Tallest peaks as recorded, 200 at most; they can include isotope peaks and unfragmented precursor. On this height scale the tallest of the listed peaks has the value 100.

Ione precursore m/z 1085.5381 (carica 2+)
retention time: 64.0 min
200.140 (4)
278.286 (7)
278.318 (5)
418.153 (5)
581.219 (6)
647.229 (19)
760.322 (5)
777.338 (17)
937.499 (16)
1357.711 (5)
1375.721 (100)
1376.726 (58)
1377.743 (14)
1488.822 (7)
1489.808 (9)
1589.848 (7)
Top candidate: STDNYTLPQTAQLNSFLEK, weak, 60%; else another sequence or form, weak, 40%
Neutral mass: 2169.062 Da
Fragment matches: y12 1375.72; y12 iso1 1376.73; b7-H2O 777.34; y14 1589.85; b5 581.22; y12-H2O 1357.71; b4 418.15

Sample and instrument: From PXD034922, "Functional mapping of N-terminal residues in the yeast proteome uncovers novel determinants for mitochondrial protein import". Organism of origin: Saccharomyces cerevisiae. The sample was digested using trypsin. The mass spectrometer used was Q Exactive, with HCD as the fragmentation method.